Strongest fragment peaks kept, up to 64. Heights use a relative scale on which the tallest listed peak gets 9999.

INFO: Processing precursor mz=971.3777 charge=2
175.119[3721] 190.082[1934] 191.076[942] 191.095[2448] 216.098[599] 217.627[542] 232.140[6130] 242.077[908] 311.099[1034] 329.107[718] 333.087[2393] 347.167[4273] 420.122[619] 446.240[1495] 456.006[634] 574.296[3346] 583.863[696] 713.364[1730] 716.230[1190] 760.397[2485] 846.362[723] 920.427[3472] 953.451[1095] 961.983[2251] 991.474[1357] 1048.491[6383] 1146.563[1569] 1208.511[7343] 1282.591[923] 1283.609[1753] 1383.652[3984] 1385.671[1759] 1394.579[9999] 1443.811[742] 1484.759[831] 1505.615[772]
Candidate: DGC(+57.02)SQGEC(+57.02)GAC(+57.02)SVQVDGR (prob. 99%)
Mods: carbamidomethylation on C3, carbamidomethylation on C8 and carbamidomethylation on C11
Molecular formula: C71H116N26O32S3
Calculated monoisotopic mass: 1940.7411 Da
Intensity explained: 67%
Backbone bonds with an ion: 13 of 17
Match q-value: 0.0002
Source protein: Carbon monoxide dehydrogenase small chain (cutS1, A0ABY3Z6U8)
Location: 543-560
Neutral mass: 1940.741 Da
Order not shown by the fragments: D1-C3, G6-E7, S12-V13
Fragment matches:
| m/z | ion |
|---|---|
| 175.119 | y(1) |
| 216.098 | internal SQ |
| 232.140 | y(2) |
| 333.087 | b(3) |
| 347.167 | y(3) |
| 420.122 | b(4) |
| 446.240 | y(4) |
| 574.296 | y(5) |
| 716.230 | b(7)-H2O |
| 760.397 | y(7) |
| 920.427 | y(8) |
| 991.474 | y(9) |
| 1048.491 | y(10) |
| 1208.511 | y(11) |
| 1394.579 | y(13) |
| 1505.615 | y(14)-NH3 |

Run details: Organism(s): Streptomyces rimosus subsp. rimosus. Recorded for this sample: material: cells. Proteins were cut into peptides with trypsin. What were the spectra measured on? Q Exactive HF. Where isotope peaks gave a fragment's charge, it was converted to its singly charged m/z.